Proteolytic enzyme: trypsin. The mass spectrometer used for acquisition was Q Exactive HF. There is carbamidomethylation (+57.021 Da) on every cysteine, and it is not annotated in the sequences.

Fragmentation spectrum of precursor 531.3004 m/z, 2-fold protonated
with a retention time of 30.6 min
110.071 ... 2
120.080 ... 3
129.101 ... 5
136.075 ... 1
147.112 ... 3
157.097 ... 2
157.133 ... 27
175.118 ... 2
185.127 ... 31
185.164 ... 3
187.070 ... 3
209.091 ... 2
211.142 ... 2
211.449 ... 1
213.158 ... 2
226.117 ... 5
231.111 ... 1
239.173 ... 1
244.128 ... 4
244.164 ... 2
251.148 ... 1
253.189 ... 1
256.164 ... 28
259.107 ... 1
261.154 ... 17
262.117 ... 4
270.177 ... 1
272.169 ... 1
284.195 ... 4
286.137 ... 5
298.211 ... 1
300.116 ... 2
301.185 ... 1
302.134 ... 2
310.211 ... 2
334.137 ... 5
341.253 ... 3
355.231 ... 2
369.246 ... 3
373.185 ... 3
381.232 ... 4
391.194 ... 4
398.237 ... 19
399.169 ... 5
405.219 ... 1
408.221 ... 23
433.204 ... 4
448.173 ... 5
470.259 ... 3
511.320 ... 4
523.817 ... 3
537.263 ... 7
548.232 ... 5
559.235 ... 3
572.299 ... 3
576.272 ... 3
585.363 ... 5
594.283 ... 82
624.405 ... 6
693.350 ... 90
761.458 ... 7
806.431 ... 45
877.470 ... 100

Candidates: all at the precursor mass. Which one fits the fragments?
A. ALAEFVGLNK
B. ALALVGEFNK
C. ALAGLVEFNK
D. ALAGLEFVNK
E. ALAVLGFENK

B, i.e. ALALVGEFNK.

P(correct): 0.99
Fragment annotation:
120.080,F immonium
129.101,y1-H2O
147.112,y1
157.097,int. VG
157.133,a2
185.127,b2
185.164,int. LV-CO
187.070,int. GE
213.158,int. LV
244.128,y2-NH3
256.164,b3
261.154,y2
262.117,int. FN
270.177,int. LVG
284.195,int. ALV
286.137,int. VGE
298.211,int. LAL
334.137,int. GEF
341.253,a4
369.246,b4
391.194,y3-NH3
408.221,y3
433.204,int. VGEF
537.263,y4
576.272,y5-H2O
594.283,y5
693.350,y6
806.431,y7
877.470,y8